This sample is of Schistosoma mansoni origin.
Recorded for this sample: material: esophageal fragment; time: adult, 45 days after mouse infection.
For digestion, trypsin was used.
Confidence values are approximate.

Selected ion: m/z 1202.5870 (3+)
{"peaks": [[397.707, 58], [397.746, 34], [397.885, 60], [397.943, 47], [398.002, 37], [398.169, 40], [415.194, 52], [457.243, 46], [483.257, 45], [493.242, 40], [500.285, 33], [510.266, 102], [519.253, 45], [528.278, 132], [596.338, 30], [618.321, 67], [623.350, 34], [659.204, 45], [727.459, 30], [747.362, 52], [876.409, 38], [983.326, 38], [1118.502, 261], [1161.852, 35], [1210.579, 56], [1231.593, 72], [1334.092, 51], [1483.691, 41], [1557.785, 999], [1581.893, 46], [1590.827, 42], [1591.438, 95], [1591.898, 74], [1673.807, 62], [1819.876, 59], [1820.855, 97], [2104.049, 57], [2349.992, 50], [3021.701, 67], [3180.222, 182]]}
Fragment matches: b5-NH3+ at 398.169 | b5+ at 415.194 | a6+ at 500.285 | b6-H2O+ at 510.266 | y4+ at 519.253 | b6+ at 528.278 | y5+ at 618.321 | b7-H2O+ at 623.350 | y6+ at 747.362 | y7+ at 876.409 | y10+ at 1118.502 | y11+ at 1231.593 | y14+ at 1557.785 | y16+ at 1819.876
ID: ATGGQLIVSLADMEGDEVFDPTKLGNAEEVSQER, high, 90%
PTMs: none | Calculated mass: 3604.7203 Da | Precursor mass error: +5.2 ppm | Intensity explained: 58% | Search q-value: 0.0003 | Precursor neutral mass: 3604.739 Da